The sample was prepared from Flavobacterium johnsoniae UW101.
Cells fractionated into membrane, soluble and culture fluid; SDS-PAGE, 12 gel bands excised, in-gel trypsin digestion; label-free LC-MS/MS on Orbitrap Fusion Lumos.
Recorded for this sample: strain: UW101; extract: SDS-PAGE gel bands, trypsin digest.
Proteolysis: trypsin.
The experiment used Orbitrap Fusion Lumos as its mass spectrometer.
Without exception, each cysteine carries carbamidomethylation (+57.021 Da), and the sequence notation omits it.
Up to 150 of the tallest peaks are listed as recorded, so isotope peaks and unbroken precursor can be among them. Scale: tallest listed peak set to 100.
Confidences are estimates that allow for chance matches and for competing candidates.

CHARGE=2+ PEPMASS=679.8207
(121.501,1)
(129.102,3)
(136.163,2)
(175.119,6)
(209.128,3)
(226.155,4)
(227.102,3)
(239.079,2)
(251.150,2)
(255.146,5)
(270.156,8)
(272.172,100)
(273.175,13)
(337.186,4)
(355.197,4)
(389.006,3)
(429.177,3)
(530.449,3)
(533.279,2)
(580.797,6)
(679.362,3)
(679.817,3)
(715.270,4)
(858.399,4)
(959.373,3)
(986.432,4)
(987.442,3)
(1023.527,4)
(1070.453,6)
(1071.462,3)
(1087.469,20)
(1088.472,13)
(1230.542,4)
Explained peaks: y1+ = 175.119, b2-NH3+ = 209.128, b2+ = 226.155, internal-PE = 227.102, y2-NH3+ = 255.146, y2+ = 272.172, y2+ isotope = 273.175, b3-H2O+ = 337.186, b3+ = 355.197, internal-PEW[Oxidation] = 429.177, precursor++ = 679.817, b7+ = 858.399, y8-H2O+ = 986.432, y8-H2O+ isotope = 987.442, b9+ = 1087.469, b9+ isotope = 1088.472, y10+ = 1230.542
Peptide: KPEW[Oxidation]VSDNDPR
Probability correct: 70%
Neutral mass: 1357.627 Da